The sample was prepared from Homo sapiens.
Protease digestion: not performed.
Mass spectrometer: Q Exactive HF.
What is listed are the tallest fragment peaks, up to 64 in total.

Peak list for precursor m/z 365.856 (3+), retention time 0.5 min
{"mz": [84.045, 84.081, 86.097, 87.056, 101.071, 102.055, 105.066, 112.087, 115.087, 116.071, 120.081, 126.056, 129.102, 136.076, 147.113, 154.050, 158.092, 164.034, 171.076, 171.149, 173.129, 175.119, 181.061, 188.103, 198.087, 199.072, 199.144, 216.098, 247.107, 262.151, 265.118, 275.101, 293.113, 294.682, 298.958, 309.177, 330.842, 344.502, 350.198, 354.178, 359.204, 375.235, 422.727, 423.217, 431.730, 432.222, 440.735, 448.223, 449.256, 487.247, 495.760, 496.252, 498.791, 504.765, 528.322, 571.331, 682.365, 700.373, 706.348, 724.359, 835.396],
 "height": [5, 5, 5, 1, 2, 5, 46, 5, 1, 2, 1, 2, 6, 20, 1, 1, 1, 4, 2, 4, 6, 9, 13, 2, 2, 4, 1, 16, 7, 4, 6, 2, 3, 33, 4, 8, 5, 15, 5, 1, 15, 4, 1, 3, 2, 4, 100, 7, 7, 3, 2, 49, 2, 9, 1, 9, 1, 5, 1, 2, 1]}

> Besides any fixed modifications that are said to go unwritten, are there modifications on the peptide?
No modification to report.

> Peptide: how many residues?
Its length is 9 residues.

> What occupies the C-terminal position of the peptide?
That is arginine (R).

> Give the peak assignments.
y1 +R at 175.119; y2 +S at 262.151; y3 +I at 375.235; y5^2+ +GR at 294.682; y6^2+ +E at 359.204; y7^2+ +Y at 440.735; y8^2+ +Q at 504.765; b2 +SQ at 216.098; y1-NH3 at 158.092; y5-NH3 at 571.331; y6-NH3 at 700.373; y6-H2O^2+ at 350.198; y7-H2O^2+ at 431.730; y7-NH3^2+ at 432.222; y8-H2O^2+ at 495.760; y8-NH3^2+ at 496.252; b2-H2O at 198.087; b2-NH3 at 199.072; a2 at 188.103; internal YE-CO at 265.118; internal YE-H2O at 275.101; internal YE at 293.113; imm(E-H2O) at 84.045; imm(L/I) at 86.097; imm(Q) at 101.071; imm(E) at 102.055; imm(R-NH3) at 112.087; imm(Y) at 136.076

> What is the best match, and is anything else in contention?
SQYEGRISR
Match probability: 99%

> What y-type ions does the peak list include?
y1, y2, y3, y5, y6, y7 and y8.

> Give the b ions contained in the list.
b2.

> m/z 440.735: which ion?
You are looking at y7^2+ at m/z 440.735, which corresponds to the last 7 residues (YEGRISR), charge 2+.

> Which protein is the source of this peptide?
Nucleoprotein TPR (TPR, P12270), residues 1604 to 1612.